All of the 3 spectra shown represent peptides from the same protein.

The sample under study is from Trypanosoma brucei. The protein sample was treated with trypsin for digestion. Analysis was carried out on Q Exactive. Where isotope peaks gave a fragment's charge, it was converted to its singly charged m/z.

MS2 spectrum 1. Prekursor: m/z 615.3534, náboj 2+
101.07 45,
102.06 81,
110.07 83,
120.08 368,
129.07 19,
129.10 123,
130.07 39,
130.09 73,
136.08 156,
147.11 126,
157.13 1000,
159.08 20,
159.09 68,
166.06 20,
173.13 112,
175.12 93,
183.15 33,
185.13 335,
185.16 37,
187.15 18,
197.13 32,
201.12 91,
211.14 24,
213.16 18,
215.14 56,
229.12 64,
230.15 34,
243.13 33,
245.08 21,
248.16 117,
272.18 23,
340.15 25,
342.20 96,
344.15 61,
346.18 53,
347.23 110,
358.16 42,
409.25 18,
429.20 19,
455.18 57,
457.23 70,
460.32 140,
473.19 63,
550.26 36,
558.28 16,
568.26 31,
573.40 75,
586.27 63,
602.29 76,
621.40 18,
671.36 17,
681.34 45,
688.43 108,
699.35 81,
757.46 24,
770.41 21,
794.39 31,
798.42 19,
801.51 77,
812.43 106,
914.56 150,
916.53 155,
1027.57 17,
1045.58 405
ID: AIEDLDILVTK [almost certain, 99%]
Fragment matches: {"E immonium": 102.06, "y1-H2O": 129.10, "y1-NH3": 130.09, "y1": 147.11, "a2": 157.13, "int VT-CO": 173.13, "b2": 185.13, "int LV-CO": 185.16, "int VT": 201.12, "int LV": 213.16, "int IE-CO": 215.14, "int DL": 229.12, "y2-H2O": 230.15, "int IE": 243.13, "int ED": 245.08, "y2": 248.16, "int IED-H2O": 340.15, "int LDI": 342.20, "int DLD": 344.15, "y3": 347.23, "int IED": 358.16, "b4": 429.20, "int DLDI": 457.23, "y4": 460.32, "int EDLD": 473.19, "y5": 573.40, "y6": 688.43, "y7": 801.51, "y8": 916.53, "y9-H2O": 1027.57, "y9": 1045.58}

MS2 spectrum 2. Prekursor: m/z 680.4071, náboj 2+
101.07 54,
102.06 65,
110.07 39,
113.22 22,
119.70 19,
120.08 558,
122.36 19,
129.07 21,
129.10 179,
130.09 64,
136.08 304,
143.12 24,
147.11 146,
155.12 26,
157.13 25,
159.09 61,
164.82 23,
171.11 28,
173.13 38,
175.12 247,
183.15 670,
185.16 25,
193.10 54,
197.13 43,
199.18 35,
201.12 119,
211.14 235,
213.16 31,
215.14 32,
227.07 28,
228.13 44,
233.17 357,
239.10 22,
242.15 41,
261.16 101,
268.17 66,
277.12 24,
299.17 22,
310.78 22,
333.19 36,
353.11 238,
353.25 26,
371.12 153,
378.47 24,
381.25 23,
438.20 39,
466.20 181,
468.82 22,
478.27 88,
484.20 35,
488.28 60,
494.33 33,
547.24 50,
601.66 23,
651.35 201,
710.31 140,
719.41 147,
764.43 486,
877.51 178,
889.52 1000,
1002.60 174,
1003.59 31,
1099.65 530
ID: LFPIGLLQMSIK [almost certain, 99%]
Fragment matches: {"Q immonium": 101.07, "F immonium": 120.08, "y1-H2O": 129.10, "y1-NH3": 130.09, "int IG-CO": 143.12, "y1": 147.11, "int IG": 171.11, "int SI-CO": 173.13, "int PI-CO": 183.15, "int SI": 201.12, "int PI": 211.14, "a2": 233.17, "int LQ": 242.15, "b2": 261.16, "int PIG": 268.17, "int PIGL": 381.25, "y4": 478.27, "y6": 719.41, "y8": 889.52, "y9": 1002.60, "y10": 1099.65}

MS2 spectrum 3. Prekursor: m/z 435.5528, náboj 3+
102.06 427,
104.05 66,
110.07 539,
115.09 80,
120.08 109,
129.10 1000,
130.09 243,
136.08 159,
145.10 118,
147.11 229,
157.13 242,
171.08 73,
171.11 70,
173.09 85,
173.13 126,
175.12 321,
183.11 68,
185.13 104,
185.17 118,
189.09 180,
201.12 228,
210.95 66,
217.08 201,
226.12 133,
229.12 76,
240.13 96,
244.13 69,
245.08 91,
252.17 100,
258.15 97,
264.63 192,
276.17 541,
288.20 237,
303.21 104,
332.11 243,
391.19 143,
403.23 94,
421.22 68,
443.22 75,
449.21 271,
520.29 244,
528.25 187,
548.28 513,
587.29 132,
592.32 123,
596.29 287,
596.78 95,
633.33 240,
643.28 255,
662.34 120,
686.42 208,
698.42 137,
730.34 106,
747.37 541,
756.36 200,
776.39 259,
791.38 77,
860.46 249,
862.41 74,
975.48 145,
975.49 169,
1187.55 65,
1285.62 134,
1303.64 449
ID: LSEDINSNEKR [almost certain, 99%]
Fragment matches: {"E immonium": 102.06, "a2": 173.13, "y1": 175.12, "b2-H2O": 183.11, "b2": 201.12, "y2": 303.21, "y10++": 596.29, "y5": 633.33, "y6-NH3": 730.34, "y6": 747.37, "y7": 860.46, "y8": 975.49}
Probably mixed in: REYVIDHDTR (3+), giving y2 276.17, y3 391.19, b3 449.21, y4 528.25, b4 548.28, y5 643.28, y6 756.36, b6 776.39

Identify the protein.
Dynein heavy chain, putative (Tb03.27F10.490, Q57WX6).